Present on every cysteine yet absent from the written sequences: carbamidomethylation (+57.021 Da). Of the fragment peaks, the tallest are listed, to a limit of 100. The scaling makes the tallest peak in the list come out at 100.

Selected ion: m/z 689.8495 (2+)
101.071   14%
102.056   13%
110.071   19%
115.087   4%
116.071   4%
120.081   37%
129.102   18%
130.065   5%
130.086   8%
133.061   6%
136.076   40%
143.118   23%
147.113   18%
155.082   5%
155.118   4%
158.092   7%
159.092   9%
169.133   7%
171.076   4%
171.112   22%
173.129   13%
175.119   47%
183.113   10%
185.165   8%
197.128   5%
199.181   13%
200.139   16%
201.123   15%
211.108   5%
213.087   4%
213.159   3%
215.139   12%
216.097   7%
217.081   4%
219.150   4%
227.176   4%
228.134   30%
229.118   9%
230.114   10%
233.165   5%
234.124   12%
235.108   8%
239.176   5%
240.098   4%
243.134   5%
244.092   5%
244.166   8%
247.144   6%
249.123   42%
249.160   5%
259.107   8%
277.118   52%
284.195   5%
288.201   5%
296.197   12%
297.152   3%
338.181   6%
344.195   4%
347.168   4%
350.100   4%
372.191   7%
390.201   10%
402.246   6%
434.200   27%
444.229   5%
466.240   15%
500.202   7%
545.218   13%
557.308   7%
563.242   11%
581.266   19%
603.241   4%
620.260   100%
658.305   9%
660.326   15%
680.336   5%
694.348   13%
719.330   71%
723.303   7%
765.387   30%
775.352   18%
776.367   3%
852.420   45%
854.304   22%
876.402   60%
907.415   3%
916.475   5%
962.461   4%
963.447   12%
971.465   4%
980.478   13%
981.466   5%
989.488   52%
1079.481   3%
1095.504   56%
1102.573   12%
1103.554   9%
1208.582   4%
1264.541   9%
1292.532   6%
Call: GLIDQSAIDQYR (confidence 50%); GLIDQSALDQYR (confidence 50%)
I/L variants: identical fragment masses.
Precursor neutral mass: 1377.684 Da
Fragment ions, taking the likeliest candidate: 1095.504 [y(9)] | 175.119 [y(1)] | 852.420 [y(7)] | 136.076 [Imm-Y] | 765.387 [y(6)] | 143.118 [a(2)] | 171.112 [b(2)] | 581.266 [y(4)] | 466.240 [y(3)] | 101.071 [Imm-Q] | 694.348 [y(5)] | 980.478 [y(8)] | 963.447 [y(8)-NH3] | 158.092 [y(1)-NH3] | 338.181 [y(2)] | 284.195 [b(3)] | 962.461 [y(8)-H2O] | 1208.582 [y(10)]

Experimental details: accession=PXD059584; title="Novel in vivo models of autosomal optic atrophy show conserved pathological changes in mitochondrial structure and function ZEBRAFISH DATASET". Source organism: Danio rerio. The sample: material: larval heads. The sample was digested using trypsin. Instrument = Q Exactive. The peak lists were processed by MaxQuant, which moves fragments of known charge to their 1+ m/z.